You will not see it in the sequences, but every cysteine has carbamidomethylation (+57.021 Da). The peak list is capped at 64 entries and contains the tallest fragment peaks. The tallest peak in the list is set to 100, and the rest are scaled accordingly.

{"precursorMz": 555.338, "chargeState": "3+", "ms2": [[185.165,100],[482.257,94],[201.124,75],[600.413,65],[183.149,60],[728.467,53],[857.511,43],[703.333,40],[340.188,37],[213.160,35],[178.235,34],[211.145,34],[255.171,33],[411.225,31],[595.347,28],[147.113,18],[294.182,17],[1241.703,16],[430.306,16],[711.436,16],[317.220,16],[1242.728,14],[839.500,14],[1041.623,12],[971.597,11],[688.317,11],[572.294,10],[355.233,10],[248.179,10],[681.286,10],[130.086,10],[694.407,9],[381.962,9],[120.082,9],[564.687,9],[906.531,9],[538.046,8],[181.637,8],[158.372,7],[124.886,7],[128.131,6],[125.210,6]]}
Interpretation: VIPLEAALEQGLLAVK (99%)
Explained intensity: 50%; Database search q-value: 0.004; Species: Trichoplusia ni; Measured neutral mass: 1662.992 Da; Order not shown by the fragments: V1-I2, P3-L4, E5-A6, G11-L12, A14-V15
Ion assignments: 147.113 y(1); 317.220 y(3); 430.306 y(4); 600.413 y(6); 728.467 y(7); 857.511 y(8); 1041.623 y(10); 1241.703 y(12); 213.160 b(2); 694.407 b(7); 130.086 y(1)-NH3; 711.436 y(7)-NH3; 839.500 y(8)-H2O; 185.165 a(2); 340.188 int(PLE); 355.233 int(GLLA); 411.225 int(PLEA); 595.347 int(PLEAAL)

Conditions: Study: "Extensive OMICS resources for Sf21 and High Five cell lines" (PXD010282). The study's record names Spodoptera frugiperda and Trichoplusia ni. Experimental condition: strain: High Five; material: cells; extract: tryptic peptides, high pH reversed-phase prefractionated; method: MaxQuant Andromeda peak list, HCD FTMS. The protein sample was treated with trypsin for digestion. Multiply charged fragments may be listed at their singly charged m/z, since the data were charge-deconvoluted.